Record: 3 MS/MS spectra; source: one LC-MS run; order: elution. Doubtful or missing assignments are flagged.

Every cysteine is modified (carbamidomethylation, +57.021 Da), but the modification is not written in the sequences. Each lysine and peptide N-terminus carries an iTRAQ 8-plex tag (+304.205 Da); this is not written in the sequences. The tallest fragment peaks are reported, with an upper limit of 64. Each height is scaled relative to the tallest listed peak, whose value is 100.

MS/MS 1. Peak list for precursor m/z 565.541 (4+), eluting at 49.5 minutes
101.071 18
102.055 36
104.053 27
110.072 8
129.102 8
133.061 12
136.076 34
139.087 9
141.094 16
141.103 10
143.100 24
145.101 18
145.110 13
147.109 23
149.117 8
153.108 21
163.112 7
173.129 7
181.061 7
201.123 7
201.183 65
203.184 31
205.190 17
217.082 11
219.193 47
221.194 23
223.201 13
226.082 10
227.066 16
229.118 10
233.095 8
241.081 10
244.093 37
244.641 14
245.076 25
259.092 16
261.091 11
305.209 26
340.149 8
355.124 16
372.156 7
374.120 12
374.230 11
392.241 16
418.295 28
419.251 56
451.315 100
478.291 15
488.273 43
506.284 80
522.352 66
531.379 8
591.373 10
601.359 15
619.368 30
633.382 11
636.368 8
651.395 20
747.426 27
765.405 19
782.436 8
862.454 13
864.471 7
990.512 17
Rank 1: NSLQDQLDEEMEAK as its M+1 isotope
Confidence: secure
Calculated monoisotopic mass: 2257.1358 Da
Cleavages seen: 10 of 13
Measured neutral mass: 2258.135 Da (M+1 peak)
Fragment ions: 101.071 -> Imm-Q; 102.055 -> Imm-E; 104.053 -> Imm-M; 173.129 -> int(SL-CO); 201.123 -> int(SL); 217.082 -> int(DE-CO); 227.066 -> int(DE-H2O); 229.118 -> int(LD); 241.081 -> int(EE-H2O); 244.093 -> int(QD); 245.076 -> int(DE); 259.092 -> int(EE); 305.209 -> cleaved tag; 374.120 -> int(DEE); 419.251 -> b1+; 451.315 -> y1+; 478.291 -> a2+; 488.273 -> b2-H2O+; 506.284 -> b2+; 522.352 -> y2+; 591.373 -> a3+; 601.359 -> b3-H2O+; 619.368 -> b3+; 633.382 -> y3-H2O+; 651.395 -> y3+; 747.426 -> b4+; 765.405 -> y4-NH3+; 782.436 -> y4+; 862.454 -> b5+; 990.512 -> b6+

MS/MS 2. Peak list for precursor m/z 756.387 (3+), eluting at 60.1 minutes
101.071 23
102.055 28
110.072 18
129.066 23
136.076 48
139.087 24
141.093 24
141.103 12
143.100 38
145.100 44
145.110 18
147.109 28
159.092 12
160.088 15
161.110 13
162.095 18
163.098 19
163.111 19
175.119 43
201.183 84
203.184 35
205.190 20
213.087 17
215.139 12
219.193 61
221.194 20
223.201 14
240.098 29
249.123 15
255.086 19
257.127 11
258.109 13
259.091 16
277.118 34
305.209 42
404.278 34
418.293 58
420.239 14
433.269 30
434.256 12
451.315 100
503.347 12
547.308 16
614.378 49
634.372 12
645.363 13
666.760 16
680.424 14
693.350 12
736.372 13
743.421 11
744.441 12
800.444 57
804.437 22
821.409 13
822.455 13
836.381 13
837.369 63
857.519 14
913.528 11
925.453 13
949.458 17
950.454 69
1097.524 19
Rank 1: Q(deam)NCELFEQLGEYK
Confidence: uncertain
Other candidates: QN(deam)CELFEQLGEYK [outside chance]
The doubt is over which residue is modified.
Measured neutral mass: 2266.139 Da
Fragment ions, taking the likeliest candidate: 101.071 -> Imm-Q; 102.055 -> Imm-E; 136.076 -> Imm-Y; 434.256 -> b1+; 451.315 -> y1+; 614.378 -> y2+; 743.421 -> y3+; 800.444 -> y4+; 837.369 -> b4+; 913.528 -> y5+; 950.454 -> b5+; 1097.524 -> b6+

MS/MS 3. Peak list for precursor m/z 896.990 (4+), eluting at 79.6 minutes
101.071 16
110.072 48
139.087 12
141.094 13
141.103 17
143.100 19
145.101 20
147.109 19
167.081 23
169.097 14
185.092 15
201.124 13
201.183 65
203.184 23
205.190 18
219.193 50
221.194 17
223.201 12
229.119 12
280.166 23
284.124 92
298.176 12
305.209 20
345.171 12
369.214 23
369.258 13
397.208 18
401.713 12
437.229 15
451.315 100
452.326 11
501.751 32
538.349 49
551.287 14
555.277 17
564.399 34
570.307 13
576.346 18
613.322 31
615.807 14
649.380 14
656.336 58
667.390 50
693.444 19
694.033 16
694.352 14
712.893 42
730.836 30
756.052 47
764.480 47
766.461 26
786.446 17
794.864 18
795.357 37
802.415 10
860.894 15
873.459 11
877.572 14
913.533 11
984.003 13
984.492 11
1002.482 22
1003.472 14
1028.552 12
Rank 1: KLEGDASDFHEQ(deam)IADLQAQIAELK as its M+2 isotope
Confidence: favoured
Other candidates: KLEGDASDFHEQIADLQAQIAELK as its M+3 isotope [outside chance]
A deamidated peptide is hard to tell from a heavier isotope of the unmodified one.
Measured neutral mass: 3583.931 Da (M+2 peak)
Fragment ions, taking the likeliest candidate: 101.071 -> Imm-Q; 110.072 -> Imm-H; 369.258 -> b1++; 451.315 -> y1+; 564.399 -> y2+; 570.307 -> b10+++; 576.346 -> b5++; 613.322 -> b11+++; 656.336 -> b12+++; 693.444 -> y3+; 694.033 -> b13+++; 712.893 -> b8++; 756.052 -> b15+++; 764.480 -> y4+; 877.572 -> y5+; 984.003 -> b12++

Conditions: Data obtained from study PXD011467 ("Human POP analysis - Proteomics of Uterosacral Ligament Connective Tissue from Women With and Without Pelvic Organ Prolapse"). Sample species: Homo sapiens. Experimental condition: material: uterosacral ligament connective tissue. The enzyme used for digestion was trypsin. For these measurements the instrument was Q Exactive.